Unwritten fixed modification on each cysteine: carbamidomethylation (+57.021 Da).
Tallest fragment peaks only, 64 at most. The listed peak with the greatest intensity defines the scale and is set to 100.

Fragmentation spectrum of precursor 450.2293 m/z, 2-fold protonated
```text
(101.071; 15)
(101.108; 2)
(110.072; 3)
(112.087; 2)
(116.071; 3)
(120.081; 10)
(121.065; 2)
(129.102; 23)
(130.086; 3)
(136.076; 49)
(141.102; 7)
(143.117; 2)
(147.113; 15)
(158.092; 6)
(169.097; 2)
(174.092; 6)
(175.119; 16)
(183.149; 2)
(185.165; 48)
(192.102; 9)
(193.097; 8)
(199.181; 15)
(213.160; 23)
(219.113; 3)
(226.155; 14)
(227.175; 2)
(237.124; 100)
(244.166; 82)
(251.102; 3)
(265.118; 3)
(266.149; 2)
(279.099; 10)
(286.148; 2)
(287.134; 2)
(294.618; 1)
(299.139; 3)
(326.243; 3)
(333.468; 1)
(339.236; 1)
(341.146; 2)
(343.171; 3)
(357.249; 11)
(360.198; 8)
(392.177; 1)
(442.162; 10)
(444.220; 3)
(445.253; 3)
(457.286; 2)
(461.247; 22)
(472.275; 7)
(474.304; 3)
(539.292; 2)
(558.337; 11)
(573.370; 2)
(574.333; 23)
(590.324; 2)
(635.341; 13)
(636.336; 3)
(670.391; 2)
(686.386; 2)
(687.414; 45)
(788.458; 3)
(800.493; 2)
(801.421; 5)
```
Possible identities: {"TYYDLPK": "99%"}
PTMs: none
Molecular formula: C43H62N8O13
Precursor mass error: +0.5 ppm
Explained intensity: 50%
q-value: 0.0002
From protein: Adenylosuccinate synthetase (NCU09789, Q7S604)
Location: 385-391
Taxon: Neurospora crassa
Observed mass: 898.444 Da
Peak labels: [(101.108, "K immonium"), (129.102, "y1-H2O"), (130.086, "y1-NH3"), (136.076, "Y immonium"), (147.113, "y1"), (226.155, "y2-H2O"), (237.124, "a2"), (244.166, "y2"), (251.102, "int YD-CO"), (265.118, "b2"), (279.099, "int YD"), (357.249, "y3"), (442.162, "int YYD"), (472.275, "y4"), (635.341, "y5")]

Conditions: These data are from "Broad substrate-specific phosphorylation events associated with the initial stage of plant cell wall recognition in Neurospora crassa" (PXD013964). The sample material stems from Neurospora crassa. Recorded for this sample: strain: FGSC 2489; genotype: wild type; medium: Vogel's salts, pre-grown on 2% sucrose; treatment: D-galacturonic acid + L-rhamnose; dose: 1 mM each; time: 2 minute. Proteins were proteolysed with trypsin. The instrument used was Q Exactive.